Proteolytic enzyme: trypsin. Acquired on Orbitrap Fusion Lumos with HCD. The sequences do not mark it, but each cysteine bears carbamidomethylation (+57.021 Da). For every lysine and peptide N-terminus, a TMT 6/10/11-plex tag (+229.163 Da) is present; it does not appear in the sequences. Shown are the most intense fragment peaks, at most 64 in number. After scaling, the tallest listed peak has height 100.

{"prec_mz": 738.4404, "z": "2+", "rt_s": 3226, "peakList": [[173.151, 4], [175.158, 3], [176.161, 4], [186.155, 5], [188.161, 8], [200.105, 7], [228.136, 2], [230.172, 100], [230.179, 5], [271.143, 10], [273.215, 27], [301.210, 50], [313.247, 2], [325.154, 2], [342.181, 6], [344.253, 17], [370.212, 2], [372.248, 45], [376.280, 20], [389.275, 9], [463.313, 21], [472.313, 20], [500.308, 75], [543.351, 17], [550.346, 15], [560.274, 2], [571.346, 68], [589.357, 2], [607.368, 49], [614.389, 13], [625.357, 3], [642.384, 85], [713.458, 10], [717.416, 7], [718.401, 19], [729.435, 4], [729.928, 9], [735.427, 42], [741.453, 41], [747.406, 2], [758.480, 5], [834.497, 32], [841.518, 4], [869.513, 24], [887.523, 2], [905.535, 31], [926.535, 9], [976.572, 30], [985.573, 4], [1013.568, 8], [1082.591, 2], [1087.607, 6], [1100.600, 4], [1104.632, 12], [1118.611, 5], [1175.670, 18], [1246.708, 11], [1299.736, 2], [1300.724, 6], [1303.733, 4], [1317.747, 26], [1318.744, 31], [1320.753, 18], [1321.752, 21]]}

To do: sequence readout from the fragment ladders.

The neutral mass of the precursor (m/z 738.4404, 2+) is 1474.866 Da.

y ladder (C-terminus first), start = water + proton (19.018):
y1 376.280: +357.262 = K(+229.16)
y2 463.313: +87.033 = S
y3 550.346: +87.033 = S
y4 607.368: +57.022 = G
y5 735.427: +128.059 = Q
y6 834.497: +99.070 = V
y7 905.535: +71.038 = A
y8 976.572: +71.037 = A
y9 1104.632: +128.060 = Q
y10 1175.670: +71.038 = A
How far from the last y ion to MH+? 300.20 = A with the terminal +229.16

With a proton (1.007) as the starting point, the b ladder from the N-terminus reads:
b1 301.210: +300.203 = A with the terminal +229.16
b2 372.248: +71.038 = A
b3 500.308: +128.060 = Q
b4 571.346: +71.038 = A
b5 642.384: +71.038 = A
b6 741.453: +99.069 = V
b7 869.513: +128.060 = Q
b8 926.535: +57.022 = G
b9 1013.568: +87.033 = S
b10 1100.600: +87.032 = S
Step from the last b ion to MH+ less water: 357.26 = K(+229.16)

Record: peptide AAQAAVQGSSK, matched; mass 1474.851 Da, calculated.

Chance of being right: 99%
Identified fragments: y1 at 376.280 | y2 at 463.313 | y3 at 550.346 | y4 at 607.368 | y5 at 735.427 | y6 at 834.497 | y7 at 905.535 | y8 at 976.572 | y9 at 1104.632 | y10 at 1175.670 | b1 at 301.210 | b2 at 372.248 | b3 at 500.308 | b4 at 571.346 | b5 at 642.384 | b6 at 741.453 | b7 at 869.513 | b8 at 926.535 | b9 at 1013.568 | b10 at 1100.600 | y4-18 at 589.357 | y5-18 at 717.416 | y5-17 at 718.401 | y7-18 at 887.523 | y9-17 at 1087.607 | b5-17 at 625.357 | b10-18 at 1082.591 | a1 at 273.215 | a2 at 344.253 | a3 at 472.313 | a4 at 543.351 | a5 at 614.389 | a6 at 713.458 | a7 at 841.518 | a9 at 985.573 | p-18^2 at 729.435 | p-17^2 at 729.928 | AQ internal at 200.105 | VQ internal at 228.136 | AQA internal at 271.143 | AQAA internal at 342.181 | QAAV internal at 370.212 | tag ion at 230.172